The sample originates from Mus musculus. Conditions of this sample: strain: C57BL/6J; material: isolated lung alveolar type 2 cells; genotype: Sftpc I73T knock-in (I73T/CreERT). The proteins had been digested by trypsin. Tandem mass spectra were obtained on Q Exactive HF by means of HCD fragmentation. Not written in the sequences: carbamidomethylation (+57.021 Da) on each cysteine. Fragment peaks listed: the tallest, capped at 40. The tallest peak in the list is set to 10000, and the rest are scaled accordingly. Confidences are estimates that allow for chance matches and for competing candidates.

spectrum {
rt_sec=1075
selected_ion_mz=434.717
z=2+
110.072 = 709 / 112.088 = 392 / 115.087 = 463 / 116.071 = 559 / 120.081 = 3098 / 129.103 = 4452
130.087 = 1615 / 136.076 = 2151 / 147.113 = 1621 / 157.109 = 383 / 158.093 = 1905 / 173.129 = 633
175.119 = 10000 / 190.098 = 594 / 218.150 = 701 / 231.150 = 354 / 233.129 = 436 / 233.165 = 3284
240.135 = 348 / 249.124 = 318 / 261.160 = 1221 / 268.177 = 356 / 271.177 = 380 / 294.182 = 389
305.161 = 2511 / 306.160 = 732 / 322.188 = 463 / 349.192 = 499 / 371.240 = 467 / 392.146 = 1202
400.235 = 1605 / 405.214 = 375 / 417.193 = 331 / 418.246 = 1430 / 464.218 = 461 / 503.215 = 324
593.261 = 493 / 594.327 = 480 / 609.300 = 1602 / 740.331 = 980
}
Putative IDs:
1. KFEDMAK [99%]
Bonds covered: 6 of 6
Cleavage: one end was not made by the enzyme
What each peak is: {"147.113": "y1 +K", "218.150": "y2 +A", "349.192": "y3 +M", "464.218": "y4 +D", "593.261": "y5 +E", "740.331": "y6 +F", "405.214": "b3 +KFE", "129.103": "y1-H2O", "130.087": "y1-NH3", "503.215": "b4-NH3", "392.146": "int(FED)", "120.081": "immonium F"}